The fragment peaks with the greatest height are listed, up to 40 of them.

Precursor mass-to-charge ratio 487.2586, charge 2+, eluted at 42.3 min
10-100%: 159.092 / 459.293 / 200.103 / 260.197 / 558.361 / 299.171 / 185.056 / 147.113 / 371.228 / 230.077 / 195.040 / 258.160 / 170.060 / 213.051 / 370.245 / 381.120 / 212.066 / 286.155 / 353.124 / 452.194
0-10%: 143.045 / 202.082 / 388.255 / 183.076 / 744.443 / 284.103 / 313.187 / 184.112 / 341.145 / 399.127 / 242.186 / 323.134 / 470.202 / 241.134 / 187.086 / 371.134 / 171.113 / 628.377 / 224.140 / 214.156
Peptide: DNWVAQLK - very strong, 99%
Modifications: none; Calculated monoisotopic mass: 972.5029 Da; Matched intensity: 72%; Cleavages seen: 6 of 7; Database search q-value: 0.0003; Source protein: PH domain-containing protein (MMYC01_201782, A0A175VVQ1); Protein positions: 201-208; Neutral mass: 972.503 Da; Residues the ladder does not order: D1-N2
Fragment ions: 159.092 -> Imm-W, 459.293 -> y4, 200.103 -> int. AQ, 260.197 -> y2, 558.361 -> y5, 299.171 -> int. VAQ, 147.113 -> y1, 371.228 -> y3-NH3, 230.077 -> b2, 258.160 -> int. WV-CO, 213.051 -> b2-NH3, 370.245 -> y3-H2O, 212.066 -> b2-H2O, 286.155 -> int. WV, 202.082 -> a2, 388.255 -> y3, 744.443 -> y6, 313.187 -> int. AQL, 399.127 -> b3-NH3, 242.186 -> y2-H2O, 171.113 -> int. VA

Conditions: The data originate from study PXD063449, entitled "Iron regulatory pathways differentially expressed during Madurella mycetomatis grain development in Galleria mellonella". The sample analysed here came from Madurella mycetomatis. The protease here was trypsin. MS/MS on Q Exactive, fragmentation by HCD.